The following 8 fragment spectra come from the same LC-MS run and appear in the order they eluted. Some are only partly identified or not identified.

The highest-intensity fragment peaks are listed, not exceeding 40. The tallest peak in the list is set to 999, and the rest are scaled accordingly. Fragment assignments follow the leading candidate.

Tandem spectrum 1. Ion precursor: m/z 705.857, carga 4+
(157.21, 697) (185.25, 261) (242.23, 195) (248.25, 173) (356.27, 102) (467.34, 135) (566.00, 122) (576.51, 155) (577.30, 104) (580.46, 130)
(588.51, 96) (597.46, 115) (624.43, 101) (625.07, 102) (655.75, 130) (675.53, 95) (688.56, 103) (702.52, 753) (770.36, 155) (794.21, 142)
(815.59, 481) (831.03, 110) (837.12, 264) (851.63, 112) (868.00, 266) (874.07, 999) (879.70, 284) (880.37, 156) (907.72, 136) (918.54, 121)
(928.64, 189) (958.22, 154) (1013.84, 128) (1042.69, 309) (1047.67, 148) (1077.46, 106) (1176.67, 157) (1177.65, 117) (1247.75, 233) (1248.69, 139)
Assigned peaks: {"a2": 157.21, "y23^3+": 879.70, "y22^3+": 837.12, "b2": 185.25, "y11": 1247.75, "y2": 248.25, "y10": 1176.67, "y5": 576.51, "y20^3+": 770.36, "y17^2+": 958.22, "y9": 1047.67, "y11 13C": 1248.69, "y16^2+": 907.72, "y8": 918.54, "y10 13C": 1177.65, "y12^2+": 688.56, "y11^2+": 624.43, "y6": 675.53}
Ranked matches: {"ALQEAHQQTLD[Dehydrated]DLQAEEDKVNTLTK": "low, 40%", "ALQEAHQQTLDD[Dehydrated]LQAEEDKVNTLTK": "low, 40%", "ALQEAHQQT[Dehydrated]LDDLQAEEDKVNTLTK": "very low, 10%"}

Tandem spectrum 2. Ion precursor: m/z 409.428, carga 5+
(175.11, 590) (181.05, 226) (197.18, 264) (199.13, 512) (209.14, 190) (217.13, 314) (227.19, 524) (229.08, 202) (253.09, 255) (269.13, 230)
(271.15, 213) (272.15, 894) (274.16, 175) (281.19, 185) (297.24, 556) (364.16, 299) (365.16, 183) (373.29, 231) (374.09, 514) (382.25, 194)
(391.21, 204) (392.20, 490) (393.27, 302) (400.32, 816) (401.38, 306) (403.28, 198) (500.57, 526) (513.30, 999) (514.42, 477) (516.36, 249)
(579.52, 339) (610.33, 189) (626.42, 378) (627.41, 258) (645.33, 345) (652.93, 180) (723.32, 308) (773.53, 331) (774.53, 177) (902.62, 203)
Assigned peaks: {"y4": 513.30, "y2": 272.15, "y3": 400.32, "y1": 175.11, "y8^2+": 500.57, "y5": 626.42, "y6": 773.53, "b6": 723.32, "y3 13C": 401.38, "y7": 902.62, "b2": 229.08, "y10^3+": 403.28, "y3-H2O": 382.25, "b5": 610.33, "y6 13C": 774.53}
Ranked matches: {"LN[Deamidated]EDHLLHAPEFIIKPR": "fairly high, 95%"}
Formula: C94H147N25O26; Calculated mass: 2042.0949 Da

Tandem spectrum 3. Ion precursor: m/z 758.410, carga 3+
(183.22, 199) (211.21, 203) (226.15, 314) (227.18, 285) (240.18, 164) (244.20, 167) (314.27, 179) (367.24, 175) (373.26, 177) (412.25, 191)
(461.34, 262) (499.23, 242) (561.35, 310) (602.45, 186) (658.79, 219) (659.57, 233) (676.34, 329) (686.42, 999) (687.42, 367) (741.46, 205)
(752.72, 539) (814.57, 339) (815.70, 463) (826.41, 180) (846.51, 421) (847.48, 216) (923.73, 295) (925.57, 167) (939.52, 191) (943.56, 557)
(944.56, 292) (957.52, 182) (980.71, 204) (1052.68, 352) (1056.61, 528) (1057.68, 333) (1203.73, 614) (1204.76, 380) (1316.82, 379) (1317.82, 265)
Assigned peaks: {"y7": 686.42, "y11": 1203.73, "y9": 943.56, "p-H2O^3+": 752.72, "y10": 1056.61, "y15^2+": 815.70, "y11 13C": 1204.76, "y12": 1316.82, "y7 13C": 687.42, "y8": 814.57, "y10 13C": 1057.68, "b2-H2O": 226.15, "y9 13C": 944.56, "y12 13C": 1317.82, "y5": 461.34, "b5-NH3": 499.23, "y12^2+": 658.79, "b4-NH3": 412.25, "b9-H2O": 939.52, "y11^2+": 602.45, "b9": 957.52, "b8-H2O": 826.41, "b2": 244.20, "y9-H2O": 925.57}
Ranked matches: {"QN[Deamidated]ANSQLSILFIEKPQGGTVK": "medium, 70%", "QNAN[Deamidated]SQLSILFIEKPQGGTVK": "very low, 10%", "Q[Deamidated]NANSQLSILFIEKPQGGTVK": "very low, 10%"}

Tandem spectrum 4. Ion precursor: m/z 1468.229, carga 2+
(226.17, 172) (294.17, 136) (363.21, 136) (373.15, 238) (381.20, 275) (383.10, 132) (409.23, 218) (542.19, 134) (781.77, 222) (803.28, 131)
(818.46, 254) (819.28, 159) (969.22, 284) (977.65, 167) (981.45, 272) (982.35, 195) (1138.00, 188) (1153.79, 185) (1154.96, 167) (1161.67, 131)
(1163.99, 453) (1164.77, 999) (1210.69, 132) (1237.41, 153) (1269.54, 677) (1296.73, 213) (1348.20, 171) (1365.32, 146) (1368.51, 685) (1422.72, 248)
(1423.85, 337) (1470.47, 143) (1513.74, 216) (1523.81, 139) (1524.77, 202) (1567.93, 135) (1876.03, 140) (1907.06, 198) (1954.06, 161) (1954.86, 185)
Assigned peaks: {"y21^2+": 1163.99, "b4-H2O": 381.20, "b9": 981.45, "y8": 818.46, "y13": 1422.72, "b12": 1296.73, "b9 13C": 982.35, "y18 13C": 1954.86, "y18^2+": 977.65, "y18": 1954.06, "y8 13C": 819.28, "y14": 1523.81, "y11": 1210.69}
Ranked matches: {"AEPTPLPQFPFADTPDTYKSEAGVEVK selected as M+1": "fairly high, 85%"}
Formula: C134H200N30O44; Calculated mass: 2933.4335 Da

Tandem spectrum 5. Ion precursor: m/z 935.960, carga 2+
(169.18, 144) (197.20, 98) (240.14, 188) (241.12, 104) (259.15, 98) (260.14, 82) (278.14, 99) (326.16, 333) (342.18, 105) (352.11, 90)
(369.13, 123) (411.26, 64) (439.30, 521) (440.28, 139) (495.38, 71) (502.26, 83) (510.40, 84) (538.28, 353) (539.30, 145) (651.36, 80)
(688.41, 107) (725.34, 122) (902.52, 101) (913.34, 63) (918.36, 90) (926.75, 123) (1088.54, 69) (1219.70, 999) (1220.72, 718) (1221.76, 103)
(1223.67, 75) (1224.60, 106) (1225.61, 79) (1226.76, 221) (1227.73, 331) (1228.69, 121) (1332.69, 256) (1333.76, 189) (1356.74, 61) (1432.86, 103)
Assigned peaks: {"y10": 1226.76, "b2-H2O": 240.14, "p-H2O^2+": 926.75, "b3-H2O": 369.13, "b6-NH3": 725.34, "y5": 688.41, "y7": 902.52, "y4": 502.26}
Ranked matches: {"Q[Deamidated]QEEEPQVDVWELLK": "low, 40%", "QQ[Deamidated]EEEPQVDVWELLK": "very low, 30%", "QQEEEPQ[Deamidated]VDVWELLK": "very low, 10%"}

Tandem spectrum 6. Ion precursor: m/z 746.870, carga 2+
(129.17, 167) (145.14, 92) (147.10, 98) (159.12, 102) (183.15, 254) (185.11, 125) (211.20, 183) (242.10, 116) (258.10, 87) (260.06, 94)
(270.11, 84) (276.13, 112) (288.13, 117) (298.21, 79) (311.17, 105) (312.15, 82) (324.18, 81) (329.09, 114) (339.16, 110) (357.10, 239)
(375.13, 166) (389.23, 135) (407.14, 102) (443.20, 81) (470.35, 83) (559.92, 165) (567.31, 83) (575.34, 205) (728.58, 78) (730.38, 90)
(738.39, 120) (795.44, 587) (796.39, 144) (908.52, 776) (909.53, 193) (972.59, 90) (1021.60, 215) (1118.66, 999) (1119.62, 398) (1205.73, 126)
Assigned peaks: {"y9": 1118.66, "y7": 908.52, "y6": 795.44, "y9 13C": 1119.62, "b4-H2O": 357.10, "y8": 1021.60, "y4": 575.34, "y7 13C": 909.53, "y1-H2O": 129.17, "b4": 375.13, "y9^2+": 559.92, "y6 13C": 796.39, "y3": 389.23, "y10": 1205.73, "b3": 288.13, "y2": 276.13, "imm. W": 159.12, "y1": 147.10, "a3": 260.06, "y2-H2O": 258.10, "b3-H2O": 270.11, "b6-H2O": 567.31}
Ranked matches: {"DN[Deamidated]GSPILGYWLEK": "high, 98%"}
Formula: C69H101N15O22; Calculated mass: 1491.7246 Da

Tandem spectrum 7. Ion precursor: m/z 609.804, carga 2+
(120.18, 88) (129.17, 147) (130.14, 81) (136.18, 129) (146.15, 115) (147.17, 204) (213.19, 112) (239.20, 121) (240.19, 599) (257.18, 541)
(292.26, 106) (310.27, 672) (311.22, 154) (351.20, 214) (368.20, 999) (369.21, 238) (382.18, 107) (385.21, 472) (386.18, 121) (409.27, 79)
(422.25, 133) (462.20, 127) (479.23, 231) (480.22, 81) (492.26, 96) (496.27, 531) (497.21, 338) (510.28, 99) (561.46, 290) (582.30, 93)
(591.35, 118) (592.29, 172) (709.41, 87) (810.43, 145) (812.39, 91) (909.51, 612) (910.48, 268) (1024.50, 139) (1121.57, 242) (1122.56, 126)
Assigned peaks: {"y2": 310.27, "y8": 909.51, "y10^2+": 561.46, "y8 13C": 910.48, "y10": 1121.57, "y1": 147.17, "y1-H2O": 129.17, "y7": 810.43, "y9": 1024.50, "imm. Y": 136.18, "y10 13C": 1122.56, "y2-H2O or b3-H2O": 292.26, "b5": 510.28, "b5-H2O": 492.26, "y6": 709.41, "b4": 409.27}
Ranked matches: {"PPDVTGNLDYK": "high, 99%"}
Formula: C54H83N13O19; Calculated mass: 1217.5928 Da

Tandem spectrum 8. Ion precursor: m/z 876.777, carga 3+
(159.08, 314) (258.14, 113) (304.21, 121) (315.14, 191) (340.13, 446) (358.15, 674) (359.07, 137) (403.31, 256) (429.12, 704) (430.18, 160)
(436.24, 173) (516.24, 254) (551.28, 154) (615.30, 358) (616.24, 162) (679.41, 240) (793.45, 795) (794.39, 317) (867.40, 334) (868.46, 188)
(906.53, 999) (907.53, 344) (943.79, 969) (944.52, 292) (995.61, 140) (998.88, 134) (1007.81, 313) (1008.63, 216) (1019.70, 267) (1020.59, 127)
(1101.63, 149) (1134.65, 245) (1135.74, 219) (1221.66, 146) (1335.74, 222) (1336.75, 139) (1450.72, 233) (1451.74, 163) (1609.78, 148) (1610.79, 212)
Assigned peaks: {"y7": 906.53, "y17^2+": 943.79, "y6": 793.45, "b4": 429.12, "b3": 358.15, "b3-H2O or y5^2+": 340.13, "b5": 615.30, "y7 13C": 907.53, "y6 13C": 794.39, "imm. W": 159.08, "y18^2+": 1007.81, "y8": 1019.70, "y3": 403.31, "y4": 516.24, "y9": 1134.65, "y5": 679.41, "y13": 1450.72, "y12": 1335.74, "y9 13C": 1135.74, "y13 13C": 1451.74, "b5 13C": 616.24, "b4 13C": 430.18, "b15": 1609.78, "y10": 1221.66, "y12 13C": 1336.75, "b3 13C": 359.07, "y8 13C": 1020.59, "y2": 304.21}
Ranked matches: {"C[Pyro-carbamidomethyl]TLAWKPPLQDGGSDIINYIVER": "medium, 70%"}

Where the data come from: Derived from Homo sapiens. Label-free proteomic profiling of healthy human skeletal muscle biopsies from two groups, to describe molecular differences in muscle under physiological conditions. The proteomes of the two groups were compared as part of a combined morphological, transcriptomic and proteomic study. Experimental condition: material: skeletal muscle biopsy; clinical group: healthy (no neuromuscular disorder); extract: whole tissue protein lysate, tryptic digest. Digestion enzyme: trypsin. Mass spectrometer Orbitrap Fusion Lumos, fragmentation HCD. Fragment tolerance: 0.5 m/z.